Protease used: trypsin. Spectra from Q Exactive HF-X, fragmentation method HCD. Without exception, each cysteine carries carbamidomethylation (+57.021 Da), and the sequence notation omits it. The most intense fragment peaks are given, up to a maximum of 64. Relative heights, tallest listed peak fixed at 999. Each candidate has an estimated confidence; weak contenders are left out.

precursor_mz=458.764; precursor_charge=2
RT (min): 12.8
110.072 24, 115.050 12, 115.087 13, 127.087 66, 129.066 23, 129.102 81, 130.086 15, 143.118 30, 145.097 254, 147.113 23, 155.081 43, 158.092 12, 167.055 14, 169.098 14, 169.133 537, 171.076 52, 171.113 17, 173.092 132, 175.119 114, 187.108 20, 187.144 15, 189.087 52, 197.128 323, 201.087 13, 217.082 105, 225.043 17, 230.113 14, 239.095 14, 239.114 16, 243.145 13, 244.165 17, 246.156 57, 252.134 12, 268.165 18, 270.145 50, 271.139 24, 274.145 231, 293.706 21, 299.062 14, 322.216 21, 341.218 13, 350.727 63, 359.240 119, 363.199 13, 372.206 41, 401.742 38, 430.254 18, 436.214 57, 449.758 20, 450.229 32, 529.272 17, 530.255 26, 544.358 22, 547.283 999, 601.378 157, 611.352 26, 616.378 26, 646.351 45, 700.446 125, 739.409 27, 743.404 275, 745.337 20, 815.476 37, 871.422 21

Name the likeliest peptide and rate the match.
  TDVK(gg)IAR (near certain)

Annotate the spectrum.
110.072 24 [unknown], 115.050 12 [unknown], 115.087 13 [unknown], 127.087 66 [unknown], 129.066 23 [unknown], 129.102 81 [unknown], 130.086 15 [unknown], 143.118 30 [unknown], 145.097 254 [unknown], 147.113 23 [unknown], 155.081 43 [unknown], 158.092 12 [y(1)-NH3], 167.055 14 [unknown], 169.098 14 [unknown], 169.133 537 [unknown], 171.076 52 [unknown], 171.113 17 [unknown], 173.092 132 [unknown], 175.119 114 [y(1)], 187.108 20 [unknown], 187.144 15 [unknown], 189.087 52 [a(2)], 197.128 323 [unknown], 201.087 13 [unknown], 217.082 105 [b(2)], 225.043 17 [unknown], 230.113 14 [unknown], 239.095 14 [unknown], 239.114 16 [unknown], 243.145 13 [unknown], 244.165 17 [unknown], 246.156 57 [y(2)], 252.134 12 [unknown], 268.165 18 [unknown], 270.145 50 [unknown], 271.139 24 [unknown], 274.145 231 [unknown], 293.706 21 [unknown], 299.062 14 [unknown], 322.216 21 [unknown], 341.218 13 [unknown], 350.727 63 [y(5)++], 359.240 119 [y(3)], 363.199 13 [b(6)-NH3++], 372.206 41 [unknown], 401.742 38 [unknown], 430.254 18 [unknown], 436.214 57 [unknown], 449.758 20 [prec-H2O++], 450.229 32 [unknown], 529.272 17 [unknown], 530.255 26 [unknown], 544.358 22 [unknown], 547.283 999 [unknown], 601.378 157 [y(4)], 611.352 26 [unknown], 616.378 26 [unknown], 646.351 45 [unknown], 700.446 125 [y(5)], 739.409 27 [unknown], 743.404 275 [unknown], 745.337 20 [unknown], 815.476 37 [y(6)], 871.422 21 [unknown]
Another precursor seems to contribute: TAPVPSSTR, charge 2, m/z 458.25; its peaks: b(2) 173.092, b(3) 270.145, y(4) 450.229, y(5) 547.283, y(6) 646.351, y(7) 743.404